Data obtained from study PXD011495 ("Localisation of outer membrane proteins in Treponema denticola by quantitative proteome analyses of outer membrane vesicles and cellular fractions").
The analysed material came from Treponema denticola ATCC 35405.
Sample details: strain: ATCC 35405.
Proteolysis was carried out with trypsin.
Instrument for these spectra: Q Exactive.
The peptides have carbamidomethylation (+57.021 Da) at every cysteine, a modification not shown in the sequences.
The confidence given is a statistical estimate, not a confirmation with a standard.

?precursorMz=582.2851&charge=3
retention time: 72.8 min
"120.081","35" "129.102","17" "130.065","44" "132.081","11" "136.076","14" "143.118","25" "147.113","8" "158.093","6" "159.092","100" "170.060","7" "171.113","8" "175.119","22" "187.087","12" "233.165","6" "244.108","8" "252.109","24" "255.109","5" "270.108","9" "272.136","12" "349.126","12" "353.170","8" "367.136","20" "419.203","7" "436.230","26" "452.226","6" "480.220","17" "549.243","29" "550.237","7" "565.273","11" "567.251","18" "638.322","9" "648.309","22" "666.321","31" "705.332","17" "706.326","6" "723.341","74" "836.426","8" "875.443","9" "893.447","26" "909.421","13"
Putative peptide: HNDLSVWGIGTEFNR [0.99]
Modified residues: none; Theoretical neutral mass: 1743.8329 Da; Mass error: +0.3 ppm; Bonds covered: 11 of 14; From protein: DNA helicase RecQ (recQ, Q73QW7); Location: 464-478; Protein's organism: Treponema denticola
Peaks accounted for:
  120.081 F immonium
  143.118 int(GI-CO)
  158.093 y(1)-NH3
  159.092 W immonium
  171.113 int(GI)
  175.119 y(1)
  244.108 int(WG)
  252.109 b(2)
  272.136 y(2)-NH3
  349.126 b(3)-H2O
  353.170 y(6)-H2O^2
  367.136 b(3)
  419.203 y(3)-NH3
  436.230 y(3)
  452.226 a(4)
  480.220 b(4)
  549.243 b(5)-H2O
  565.273 y(4)
  567.251 b(5)
  638.322 a(6)
  648.309 b(6)-H2O
  666.321 b(6)
  705.332 y(6)-H2O
  723.341 y(6)
  836.426 y(7)
  875.443 y(8)-H2O
  893.447 y(8)
  909.421 b(8)